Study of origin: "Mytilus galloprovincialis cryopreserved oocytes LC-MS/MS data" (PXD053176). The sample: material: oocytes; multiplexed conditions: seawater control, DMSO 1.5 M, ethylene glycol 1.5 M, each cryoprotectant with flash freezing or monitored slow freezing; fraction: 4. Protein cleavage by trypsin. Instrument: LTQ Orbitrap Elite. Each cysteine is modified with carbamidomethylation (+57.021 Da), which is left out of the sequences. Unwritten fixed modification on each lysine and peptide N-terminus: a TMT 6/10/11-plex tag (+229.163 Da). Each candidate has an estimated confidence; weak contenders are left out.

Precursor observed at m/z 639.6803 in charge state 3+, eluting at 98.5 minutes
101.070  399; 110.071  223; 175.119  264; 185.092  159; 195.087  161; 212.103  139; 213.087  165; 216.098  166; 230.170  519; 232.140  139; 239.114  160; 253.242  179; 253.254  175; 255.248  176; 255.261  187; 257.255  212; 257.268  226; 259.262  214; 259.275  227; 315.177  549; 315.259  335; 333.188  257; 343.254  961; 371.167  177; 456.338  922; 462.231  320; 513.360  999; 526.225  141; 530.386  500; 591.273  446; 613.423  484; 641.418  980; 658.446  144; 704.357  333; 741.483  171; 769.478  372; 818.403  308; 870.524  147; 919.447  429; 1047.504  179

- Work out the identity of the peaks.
  101.070 Imm-Q, 175.119 y(1), 216.098 int TN, 230.170 tag ion, 232.140 y(2), 315.177 y(3)-18, 315.259 a(1), 333.188 y(3), 343.254 b(1), 456.338 b(2), 462.231 y(4), 513.360 b(3), 591.273 y(5), 613.423 a(4), 641.418 b(4), 704.357 y(6), 741.483 a(5), 769.478 b(5), 818.403 y(7), 870.524 b(6), 919.447 y(8), 1047.504 y(9)

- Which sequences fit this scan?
  ILGQQTQTNLEETGR (prob. 0.99)

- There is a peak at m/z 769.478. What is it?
  The ion b(5) gives the peak at m/z 769.478; it corresponds to the first 5 residues (ILGQQ), charge 1+.

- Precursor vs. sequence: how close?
  m/z calculated: 639.6795. Resulting error: +1.3 ppm.

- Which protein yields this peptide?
  ATP synthase subunit alpha (MGAL_10B056553, A0A8B6CRC1), residues 57 to 71.

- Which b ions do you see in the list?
  b1, b2, b3, b4, b5 and b6.